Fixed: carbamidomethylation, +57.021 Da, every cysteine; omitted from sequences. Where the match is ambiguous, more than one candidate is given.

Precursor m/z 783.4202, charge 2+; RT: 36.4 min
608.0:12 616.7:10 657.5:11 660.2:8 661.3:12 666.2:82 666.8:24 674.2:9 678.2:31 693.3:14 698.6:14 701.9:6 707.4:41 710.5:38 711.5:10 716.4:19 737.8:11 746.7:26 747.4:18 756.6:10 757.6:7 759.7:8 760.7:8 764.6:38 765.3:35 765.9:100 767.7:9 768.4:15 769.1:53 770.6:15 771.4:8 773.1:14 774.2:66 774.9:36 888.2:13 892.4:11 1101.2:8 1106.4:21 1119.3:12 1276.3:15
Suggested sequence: AYVIGGLVDHNHHK[Label:13C(6)] (99%)
Formula: C64[13C]6H106N22O19
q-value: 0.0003
Source protein: tRNA methyltransferase 10 homolog A (Trmt10a, A0A0R4J205)
Peak labels: 616.7 y11(2+); 660.2 y5-H2O; 666.2 y12(2+); 674.2 b7; 678.2 y5; 707.4 b13(2+); 773.1 b8; 774.2 precursor-H2O(2+); 888.2 b9; 892.4 y7; 1101.2 y10-H2O; 1119.3 y10; 1276.3 b12

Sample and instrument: The sample derives from Mus musculus. Experimental condition: strain: TtT/GF; material: cultured cells; silac mix: vehicle (light) and SB431542 TGFβ receptor I inhibitor (heavy); fraction: fraction 17. Protease for the digest: trypsin. Acquisition was done on LTQ Orbitrap. The fragment scans are low resolution (about ±0.5 m/z).